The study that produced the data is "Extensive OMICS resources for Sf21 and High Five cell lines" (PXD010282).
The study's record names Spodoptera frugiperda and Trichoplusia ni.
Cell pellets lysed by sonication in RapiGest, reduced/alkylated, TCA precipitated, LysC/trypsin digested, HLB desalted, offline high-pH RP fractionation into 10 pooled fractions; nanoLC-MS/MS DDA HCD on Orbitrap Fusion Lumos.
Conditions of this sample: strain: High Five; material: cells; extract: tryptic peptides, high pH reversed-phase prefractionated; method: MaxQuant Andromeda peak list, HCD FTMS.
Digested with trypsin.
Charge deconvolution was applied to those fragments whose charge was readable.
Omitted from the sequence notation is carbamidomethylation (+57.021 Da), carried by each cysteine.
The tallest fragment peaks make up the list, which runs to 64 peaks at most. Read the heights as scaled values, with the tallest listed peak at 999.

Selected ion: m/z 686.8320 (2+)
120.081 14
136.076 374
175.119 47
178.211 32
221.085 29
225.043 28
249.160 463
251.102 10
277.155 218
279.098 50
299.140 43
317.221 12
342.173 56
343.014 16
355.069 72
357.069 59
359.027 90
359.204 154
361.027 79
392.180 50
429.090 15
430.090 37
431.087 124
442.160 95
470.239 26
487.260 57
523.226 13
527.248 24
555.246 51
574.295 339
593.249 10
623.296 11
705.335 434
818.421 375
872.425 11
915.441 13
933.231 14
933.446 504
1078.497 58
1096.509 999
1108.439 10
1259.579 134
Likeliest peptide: LYYDLMSQPSR [99%]
Modified residues: none
Error: +0.1 ppm
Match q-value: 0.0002
Protein's organism: Trichoplusia ni
Stretches of unproven order: P9-S10
Ions assigned:
1096.509	y9
933.446	y8
249.160	a2
705.335	y6
818.421	y7
136.076	immonium Y
574.295	y5
277.155	b2
359.204	y3
1259.579	y10
442.160	internal-YYD
1078.497	y9-H2O
487.260	y4
342.173	y3-NH3
555.246	b4
392.180	internal-YDL
279.098	internal-YD
175.119	y1
470.239	y4-NH3
527.248	a4
915.441	y8-H2O
523.226	internal-YDLM
251.102	internal-YD-CO